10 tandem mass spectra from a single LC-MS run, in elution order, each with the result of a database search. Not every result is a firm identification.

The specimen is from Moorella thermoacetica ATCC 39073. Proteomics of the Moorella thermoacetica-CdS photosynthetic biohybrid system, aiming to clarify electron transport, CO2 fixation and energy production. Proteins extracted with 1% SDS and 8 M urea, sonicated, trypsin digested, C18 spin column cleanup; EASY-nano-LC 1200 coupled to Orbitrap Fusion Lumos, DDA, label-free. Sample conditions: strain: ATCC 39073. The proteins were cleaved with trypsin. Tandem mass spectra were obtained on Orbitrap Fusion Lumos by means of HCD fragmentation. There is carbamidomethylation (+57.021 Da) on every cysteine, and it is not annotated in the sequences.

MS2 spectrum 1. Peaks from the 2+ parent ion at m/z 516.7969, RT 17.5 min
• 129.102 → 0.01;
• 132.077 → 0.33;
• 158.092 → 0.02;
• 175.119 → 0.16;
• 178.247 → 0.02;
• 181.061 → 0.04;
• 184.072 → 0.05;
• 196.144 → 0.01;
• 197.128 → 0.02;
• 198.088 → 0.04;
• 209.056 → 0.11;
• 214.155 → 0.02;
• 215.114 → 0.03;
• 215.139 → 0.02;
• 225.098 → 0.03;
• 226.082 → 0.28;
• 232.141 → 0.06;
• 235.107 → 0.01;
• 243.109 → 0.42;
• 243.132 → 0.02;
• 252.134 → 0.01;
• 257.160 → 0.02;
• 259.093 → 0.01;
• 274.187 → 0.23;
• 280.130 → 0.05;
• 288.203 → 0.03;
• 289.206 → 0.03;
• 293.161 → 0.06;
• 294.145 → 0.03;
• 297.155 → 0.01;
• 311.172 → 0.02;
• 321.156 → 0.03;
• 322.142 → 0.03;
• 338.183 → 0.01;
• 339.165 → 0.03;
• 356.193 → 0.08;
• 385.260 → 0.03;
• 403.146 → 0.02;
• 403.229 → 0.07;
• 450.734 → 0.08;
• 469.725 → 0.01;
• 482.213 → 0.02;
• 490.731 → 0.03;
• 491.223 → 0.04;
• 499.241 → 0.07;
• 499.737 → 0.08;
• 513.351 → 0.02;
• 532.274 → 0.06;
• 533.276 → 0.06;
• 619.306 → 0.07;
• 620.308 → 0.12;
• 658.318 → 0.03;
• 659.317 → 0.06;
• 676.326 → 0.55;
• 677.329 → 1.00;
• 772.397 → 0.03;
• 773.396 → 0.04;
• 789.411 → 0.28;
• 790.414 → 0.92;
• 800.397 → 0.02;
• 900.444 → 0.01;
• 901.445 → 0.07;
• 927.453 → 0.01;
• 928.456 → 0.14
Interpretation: LENYKPLR (65%)
Precursor neutral mass: 1031.579 Da
Annotated peaks: y1-NH3 at 158.09, y1 at 175.12, a2 at 215.14, b2 at 243.13, y2 at 288.20, b3-H2O at 339.17, y3 at 385.26, y4 at 513.35
Another precursor seems to contribute: NQLGSEEVR [z=2] - b2 at 243.11, y2 at 274.19, b3 at 356.19, y3 at 403.23, y4 at 532.27, y5 at 619.31, y6 at 676.33, y7 at 789.41

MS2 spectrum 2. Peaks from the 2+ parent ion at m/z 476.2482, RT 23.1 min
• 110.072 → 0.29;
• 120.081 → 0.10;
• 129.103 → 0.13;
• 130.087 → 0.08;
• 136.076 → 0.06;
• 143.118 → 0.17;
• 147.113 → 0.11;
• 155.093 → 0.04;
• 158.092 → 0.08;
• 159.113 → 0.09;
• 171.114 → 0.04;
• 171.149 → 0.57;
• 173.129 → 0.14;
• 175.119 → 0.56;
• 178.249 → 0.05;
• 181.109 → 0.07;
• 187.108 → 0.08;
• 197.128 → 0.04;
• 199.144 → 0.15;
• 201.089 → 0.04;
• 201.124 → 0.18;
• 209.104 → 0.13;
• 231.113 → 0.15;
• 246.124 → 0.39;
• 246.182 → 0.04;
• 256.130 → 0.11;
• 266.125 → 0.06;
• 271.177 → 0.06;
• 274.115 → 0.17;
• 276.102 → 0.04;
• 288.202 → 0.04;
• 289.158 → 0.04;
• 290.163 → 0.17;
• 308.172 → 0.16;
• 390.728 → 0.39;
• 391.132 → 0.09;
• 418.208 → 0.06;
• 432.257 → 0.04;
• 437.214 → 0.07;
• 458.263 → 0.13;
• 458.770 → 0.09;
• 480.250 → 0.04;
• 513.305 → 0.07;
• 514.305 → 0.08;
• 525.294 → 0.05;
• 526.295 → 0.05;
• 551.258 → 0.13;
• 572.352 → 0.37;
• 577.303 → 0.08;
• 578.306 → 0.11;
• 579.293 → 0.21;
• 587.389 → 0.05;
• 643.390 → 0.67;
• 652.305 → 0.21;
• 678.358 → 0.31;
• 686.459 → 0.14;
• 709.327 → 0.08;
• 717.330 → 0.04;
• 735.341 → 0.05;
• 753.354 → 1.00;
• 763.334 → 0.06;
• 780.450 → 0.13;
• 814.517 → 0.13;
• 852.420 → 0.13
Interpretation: VVTTNFDR (98%)
From protein: DUF4020 domain-containing protein (Moth_0643, Q2RKR8) | Taxon: Moorella thermoacetica | Precursor neutral mass: 950.482 Da
Annotated peaks: immonium F at 120.08, y1-NH3 at 158.09, a2 at 171.15, y1 at 175.12, b2 at 199.14, y3 at 437.21, y4 at 551.26, y5 at 652.31, y6-H2O at 735.34, y6 at 753.35, y7 at 852.42
Another precursor seems to contribute: GIHAGNLLR [z=2] - b2 at 171.11, y2 at 288.20, b3 at 308.17, y5 at 572.35, y6 at 643.39, y7 at 780.45

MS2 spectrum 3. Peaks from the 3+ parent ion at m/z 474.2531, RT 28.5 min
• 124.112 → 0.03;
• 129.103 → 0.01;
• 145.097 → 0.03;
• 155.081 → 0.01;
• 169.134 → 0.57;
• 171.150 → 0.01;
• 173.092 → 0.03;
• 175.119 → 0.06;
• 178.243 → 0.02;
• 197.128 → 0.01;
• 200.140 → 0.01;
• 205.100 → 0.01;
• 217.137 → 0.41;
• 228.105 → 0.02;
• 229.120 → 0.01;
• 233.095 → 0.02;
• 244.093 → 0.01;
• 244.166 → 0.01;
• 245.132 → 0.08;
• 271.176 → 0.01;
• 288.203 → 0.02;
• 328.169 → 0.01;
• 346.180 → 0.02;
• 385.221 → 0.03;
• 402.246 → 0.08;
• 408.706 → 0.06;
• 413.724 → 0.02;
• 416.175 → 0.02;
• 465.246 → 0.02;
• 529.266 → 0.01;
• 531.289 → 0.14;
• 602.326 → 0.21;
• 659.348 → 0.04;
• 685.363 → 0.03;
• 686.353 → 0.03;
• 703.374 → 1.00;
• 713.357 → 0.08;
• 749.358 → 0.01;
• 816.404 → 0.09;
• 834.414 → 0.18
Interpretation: no confident match
Precursor neutral mass: 1419.737 Da
Several fragments fit a peptide of similar m/z: LMTAENIR [z=2] - y1 at 175.12, b2 at 245.13, y2 at 288.20, b3 at 346.18, y3 at 402.25, y4 at 531.29, y5 at 602.33, y6 at 703.37, y7 at 834.41

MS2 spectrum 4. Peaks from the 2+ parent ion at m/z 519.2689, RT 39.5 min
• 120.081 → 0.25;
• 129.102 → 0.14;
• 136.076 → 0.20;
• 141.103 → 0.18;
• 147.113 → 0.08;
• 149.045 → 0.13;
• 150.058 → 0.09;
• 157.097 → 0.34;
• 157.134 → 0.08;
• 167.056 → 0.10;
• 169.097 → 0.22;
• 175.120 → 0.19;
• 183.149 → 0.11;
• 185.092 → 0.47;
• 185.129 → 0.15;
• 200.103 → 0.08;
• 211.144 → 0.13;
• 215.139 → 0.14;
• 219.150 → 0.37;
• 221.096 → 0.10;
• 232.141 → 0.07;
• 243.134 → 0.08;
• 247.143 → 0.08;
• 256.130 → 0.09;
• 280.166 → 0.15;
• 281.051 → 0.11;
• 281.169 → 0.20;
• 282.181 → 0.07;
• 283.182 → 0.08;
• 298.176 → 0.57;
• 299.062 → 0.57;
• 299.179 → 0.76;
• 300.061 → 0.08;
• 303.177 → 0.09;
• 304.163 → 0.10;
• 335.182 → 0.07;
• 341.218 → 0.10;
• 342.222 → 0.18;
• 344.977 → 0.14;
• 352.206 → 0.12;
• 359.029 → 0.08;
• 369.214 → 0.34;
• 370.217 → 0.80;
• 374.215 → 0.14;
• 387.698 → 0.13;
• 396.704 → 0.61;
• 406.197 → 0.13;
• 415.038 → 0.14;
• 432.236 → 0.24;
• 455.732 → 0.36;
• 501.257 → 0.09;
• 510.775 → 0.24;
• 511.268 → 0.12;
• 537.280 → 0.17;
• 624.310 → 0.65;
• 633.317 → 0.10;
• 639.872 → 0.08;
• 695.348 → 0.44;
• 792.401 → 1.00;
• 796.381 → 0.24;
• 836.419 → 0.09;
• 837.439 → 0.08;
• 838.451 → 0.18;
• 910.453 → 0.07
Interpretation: GIYPTTTER (25%)
Precursor neutral mass: 1036.523 Da
Annotated peaks: immonium Y at 136.08, y1 at 175.12, y2 at 304.16, b6 at 633.32
Another precursor seems to contribute: VFPASYAAGR [z=2] - y2 at 232.14, b2 at 247.14, y3 at 303.18, y4 at 374.22, y5 at 537.28, y6 at 624.31, y7 at 695.35, y8 at 792.40

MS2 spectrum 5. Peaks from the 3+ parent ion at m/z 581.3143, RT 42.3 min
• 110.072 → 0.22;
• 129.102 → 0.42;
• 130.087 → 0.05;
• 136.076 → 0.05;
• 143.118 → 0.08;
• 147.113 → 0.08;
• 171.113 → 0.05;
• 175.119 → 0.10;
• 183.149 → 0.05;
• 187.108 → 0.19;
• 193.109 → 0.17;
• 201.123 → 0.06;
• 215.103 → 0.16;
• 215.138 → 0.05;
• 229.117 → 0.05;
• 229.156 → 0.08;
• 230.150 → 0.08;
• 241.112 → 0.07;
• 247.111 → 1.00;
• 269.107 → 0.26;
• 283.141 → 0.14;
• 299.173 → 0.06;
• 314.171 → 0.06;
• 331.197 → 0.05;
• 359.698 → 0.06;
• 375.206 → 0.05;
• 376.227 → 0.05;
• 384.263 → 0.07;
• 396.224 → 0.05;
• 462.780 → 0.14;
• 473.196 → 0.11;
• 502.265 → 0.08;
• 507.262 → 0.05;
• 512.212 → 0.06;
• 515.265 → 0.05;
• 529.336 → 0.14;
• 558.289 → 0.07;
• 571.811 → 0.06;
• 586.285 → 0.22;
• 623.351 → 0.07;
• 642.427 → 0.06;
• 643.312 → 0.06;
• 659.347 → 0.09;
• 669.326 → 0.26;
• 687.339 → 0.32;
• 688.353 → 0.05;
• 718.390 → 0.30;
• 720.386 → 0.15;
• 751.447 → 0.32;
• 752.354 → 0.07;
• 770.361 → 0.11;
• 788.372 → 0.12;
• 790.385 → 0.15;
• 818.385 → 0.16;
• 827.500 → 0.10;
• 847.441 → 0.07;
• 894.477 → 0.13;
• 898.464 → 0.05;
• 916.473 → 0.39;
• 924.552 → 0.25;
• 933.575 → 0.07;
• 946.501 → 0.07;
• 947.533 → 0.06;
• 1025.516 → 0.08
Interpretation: RGTEAATMPGQLPTAIK (99%)
Precursor neutral mass: 1740.921 Da
Annotated peaks: y1-H2O at 129.10, y1-NH3 at 130.09, y1 at 147.11, internal-PGQ at 283.14, internal-GQL at 299.17, internal-PGQL at 396.22, y9²⁺ at 462.78, y5 at 529.34, y6 at 642.43, a7 at 659.35, b7-H2O at 669.33, b7 at 687.34, a8 at 790.39, b8 at 818.39, y8 at 827.50, y9 at 924.55

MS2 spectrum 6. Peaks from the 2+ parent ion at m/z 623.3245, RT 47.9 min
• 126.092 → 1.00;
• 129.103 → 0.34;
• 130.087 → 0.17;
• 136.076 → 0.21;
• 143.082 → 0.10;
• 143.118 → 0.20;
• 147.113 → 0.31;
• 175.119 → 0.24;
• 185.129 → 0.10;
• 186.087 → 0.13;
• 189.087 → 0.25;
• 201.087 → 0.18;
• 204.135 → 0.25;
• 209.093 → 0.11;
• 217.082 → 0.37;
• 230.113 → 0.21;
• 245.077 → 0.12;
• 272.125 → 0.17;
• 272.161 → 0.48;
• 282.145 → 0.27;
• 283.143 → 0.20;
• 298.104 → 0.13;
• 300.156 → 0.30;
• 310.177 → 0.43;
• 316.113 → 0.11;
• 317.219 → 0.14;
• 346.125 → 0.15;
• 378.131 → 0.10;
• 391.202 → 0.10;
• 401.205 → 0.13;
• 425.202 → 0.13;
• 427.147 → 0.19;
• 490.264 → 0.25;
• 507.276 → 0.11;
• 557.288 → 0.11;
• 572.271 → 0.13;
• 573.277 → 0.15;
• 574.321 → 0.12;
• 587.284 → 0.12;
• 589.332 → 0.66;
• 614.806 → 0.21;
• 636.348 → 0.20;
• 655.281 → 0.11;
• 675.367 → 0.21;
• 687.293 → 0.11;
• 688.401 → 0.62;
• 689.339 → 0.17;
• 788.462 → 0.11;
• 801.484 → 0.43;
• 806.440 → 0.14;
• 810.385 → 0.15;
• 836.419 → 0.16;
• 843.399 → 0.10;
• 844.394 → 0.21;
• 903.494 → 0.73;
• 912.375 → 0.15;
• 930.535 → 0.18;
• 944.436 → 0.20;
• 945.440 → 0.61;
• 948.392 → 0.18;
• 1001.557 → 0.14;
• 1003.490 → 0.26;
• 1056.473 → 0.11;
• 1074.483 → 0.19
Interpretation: EDAELVVVSER (90%)
Precursor neutral mass: 1244.634 Da
Annotated peaks: y1 at 175.12, a2 at 217.08, b2 at 245.08, b3-H2O at 298.10, b3 at 316.11, b4-H2O at 427.15, y4 at 490.26, y5 at 589.33, p-NH3²⁺ at 614.81, y6 at 688.40, y7 at 801.48, y8 at 930.54, y9 at 1001.56

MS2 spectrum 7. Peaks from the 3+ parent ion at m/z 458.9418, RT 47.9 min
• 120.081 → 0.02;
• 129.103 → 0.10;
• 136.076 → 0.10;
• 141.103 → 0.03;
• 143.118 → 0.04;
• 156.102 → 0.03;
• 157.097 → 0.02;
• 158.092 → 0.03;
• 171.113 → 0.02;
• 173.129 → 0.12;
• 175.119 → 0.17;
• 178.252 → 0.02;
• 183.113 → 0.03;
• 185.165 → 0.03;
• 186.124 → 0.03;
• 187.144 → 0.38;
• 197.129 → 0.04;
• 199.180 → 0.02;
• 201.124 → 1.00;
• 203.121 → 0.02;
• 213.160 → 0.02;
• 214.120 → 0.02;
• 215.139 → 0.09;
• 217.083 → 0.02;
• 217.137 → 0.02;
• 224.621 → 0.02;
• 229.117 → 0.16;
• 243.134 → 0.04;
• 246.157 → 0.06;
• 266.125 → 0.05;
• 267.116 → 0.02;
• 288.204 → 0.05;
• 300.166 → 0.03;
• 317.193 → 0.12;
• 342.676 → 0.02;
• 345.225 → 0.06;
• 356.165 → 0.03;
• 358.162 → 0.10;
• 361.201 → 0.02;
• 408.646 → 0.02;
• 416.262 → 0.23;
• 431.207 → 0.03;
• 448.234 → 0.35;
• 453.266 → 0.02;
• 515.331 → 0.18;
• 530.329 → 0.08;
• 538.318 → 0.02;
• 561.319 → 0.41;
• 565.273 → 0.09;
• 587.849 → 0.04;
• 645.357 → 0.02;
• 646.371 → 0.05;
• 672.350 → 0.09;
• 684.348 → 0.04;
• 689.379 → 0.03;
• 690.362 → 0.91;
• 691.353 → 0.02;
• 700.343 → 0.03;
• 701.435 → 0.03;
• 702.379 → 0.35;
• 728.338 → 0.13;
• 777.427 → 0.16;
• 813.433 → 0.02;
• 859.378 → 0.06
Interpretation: SLVGLKPYQITR (60%)
Precursor neutral mass: 1373.804 Da
Annotated peaks: immonium Y at 136.08, y1-NH3 at 158.09, a2 at 173.13, y1 at 175.12, b2-H2O at 183.11, y3-H2O²⁺ at 186.12, b2 at 201.12, y7²⁺ at 453.27, y9²⁺ at 538.32, y10²⁺ at 587.85, y6 at 777.43
Another precursor seems to contribute: HQLGEYMVAVAR [z=3] - y2 at 246.16, b2 at 266.13, y3 at 345.23, y4 at 416.26, y5 at 515.33, b5 at 565.27, y6 at 646.37, b6 at 728.34, b7 at 859.38

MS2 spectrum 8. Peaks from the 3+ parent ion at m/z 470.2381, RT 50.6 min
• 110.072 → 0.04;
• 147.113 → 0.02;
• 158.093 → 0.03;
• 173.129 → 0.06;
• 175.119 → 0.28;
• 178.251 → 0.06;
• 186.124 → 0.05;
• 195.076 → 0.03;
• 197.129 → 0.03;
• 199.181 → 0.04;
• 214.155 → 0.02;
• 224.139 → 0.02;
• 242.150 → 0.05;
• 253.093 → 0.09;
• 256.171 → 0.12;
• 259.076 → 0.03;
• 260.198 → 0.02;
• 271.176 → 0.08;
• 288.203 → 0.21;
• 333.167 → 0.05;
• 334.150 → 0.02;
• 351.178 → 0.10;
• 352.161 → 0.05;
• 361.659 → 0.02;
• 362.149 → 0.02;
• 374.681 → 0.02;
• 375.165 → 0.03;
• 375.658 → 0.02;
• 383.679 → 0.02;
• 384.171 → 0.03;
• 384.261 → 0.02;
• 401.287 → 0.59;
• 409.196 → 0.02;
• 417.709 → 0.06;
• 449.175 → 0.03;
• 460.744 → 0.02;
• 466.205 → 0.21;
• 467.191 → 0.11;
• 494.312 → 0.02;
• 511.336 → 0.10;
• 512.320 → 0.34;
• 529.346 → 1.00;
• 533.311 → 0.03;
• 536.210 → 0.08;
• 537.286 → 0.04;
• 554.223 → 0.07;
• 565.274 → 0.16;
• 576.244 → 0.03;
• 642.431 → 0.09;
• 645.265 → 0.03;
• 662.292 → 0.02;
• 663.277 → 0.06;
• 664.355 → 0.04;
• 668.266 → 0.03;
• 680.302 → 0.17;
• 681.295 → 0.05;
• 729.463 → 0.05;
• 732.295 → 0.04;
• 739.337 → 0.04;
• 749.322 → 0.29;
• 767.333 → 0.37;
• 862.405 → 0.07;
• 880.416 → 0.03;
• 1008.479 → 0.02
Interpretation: unassigned
Precursor neutral mass: 1407.692 Da
Several fragments fit a peptide of similar m/z: NVHDVDSLQLIR [z=3] - y1 at 175.12, y2 at 288.20, b3 at 351.18, y3 at 401.29, b4 at 466.21, y4 at 529.35, b5 at 565.27, y5 at 642.43, b6 at 680.30, y6 at 729.46, b7 at 767.33, b8 at 880.42, b9 at 1008.48

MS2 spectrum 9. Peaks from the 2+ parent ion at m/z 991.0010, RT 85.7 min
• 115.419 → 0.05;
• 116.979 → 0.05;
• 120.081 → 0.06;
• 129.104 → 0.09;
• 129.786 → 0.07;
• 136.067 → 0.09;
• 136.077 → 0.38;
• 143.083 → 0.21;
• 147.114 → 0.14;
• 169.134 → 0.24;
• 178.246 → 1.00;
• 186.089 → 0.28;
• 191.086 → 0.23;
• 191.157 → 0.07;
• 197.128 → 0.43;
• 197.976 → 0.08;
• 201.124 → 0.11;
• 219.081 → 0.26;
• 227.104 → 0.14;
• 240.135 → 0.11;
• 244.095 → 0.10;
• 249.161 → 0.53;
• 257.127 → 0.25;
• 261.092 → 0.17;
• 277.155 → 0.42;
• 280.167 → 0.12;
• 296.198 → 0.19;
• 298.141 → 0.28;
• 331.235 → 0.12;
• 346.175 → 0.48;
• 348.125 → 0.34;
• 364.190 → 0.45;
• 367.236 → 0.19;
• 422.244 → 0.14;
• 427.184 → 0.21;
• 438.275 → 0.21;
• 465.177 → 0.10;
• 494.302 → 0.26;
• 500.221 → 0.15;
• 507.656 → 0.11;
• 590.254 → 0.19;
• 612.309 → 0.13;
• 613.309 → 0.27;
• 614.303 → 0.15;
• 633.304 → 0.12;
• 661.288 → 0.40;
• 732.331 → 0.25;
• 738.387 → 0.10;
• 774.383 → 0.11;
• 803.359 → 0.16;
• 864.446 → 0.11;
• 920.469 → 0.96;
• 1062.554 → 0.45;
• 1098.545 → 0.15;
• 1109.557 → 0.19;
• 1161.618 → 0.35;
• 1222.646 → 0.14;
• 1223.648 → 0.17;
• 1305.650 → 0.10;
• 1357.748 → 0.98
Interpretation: YLSMEPVVAAPEAEYAIK (98%)
Precursor neutral mass: 1979.987 Da
Annotated peaks: y1-H2O at 129.10, immonium Y at 136.08, y1 at 147.11, internal-AAP at 240.14, a2 at 249.16, b2 at 277.16, internal-PVV at 296.20, internal-APE at 298.14, y3 at 331.24, b3-H2O at 346.18, internal-SME at 348.13, b3 at 364.19, internal-PVVA at 367.24, internal-PEAE at 427.18, internal-PVVAA at 438.28, y4 at 494.30, internal-PEAEYA at 661.29, y8 at 920.47, y10 at 1062.55, y11 at 1161.62, y13 at 1357.75
Another precursor seems to contribute: GQAAGDLM[+15.9949]ITESAAEVFQK [z=2] - b2 at 186.09, b3 at 257.13, y3 at 422.24, y10 at 1109.56, y11 at 1222.65

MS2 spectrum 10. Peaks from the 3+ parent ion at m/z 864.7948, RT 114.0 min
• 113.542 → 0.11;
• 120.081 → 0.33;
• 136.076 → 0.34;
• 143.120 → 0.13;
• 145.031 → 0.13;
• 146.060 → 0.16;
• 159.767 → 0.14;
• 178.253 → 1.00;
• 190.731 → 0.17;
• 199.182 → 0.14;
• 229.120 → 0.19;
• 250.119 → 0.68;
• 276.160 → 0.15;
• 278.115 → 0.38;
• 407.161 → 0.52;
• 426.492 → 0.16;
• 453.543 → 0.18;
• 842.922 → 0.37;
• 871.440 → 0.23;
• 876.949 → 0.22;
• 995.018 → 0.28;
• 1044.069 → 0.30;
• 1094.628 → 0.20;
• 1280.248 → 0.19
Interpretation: unassigned
Precursor neutral mass: 2591.363 Da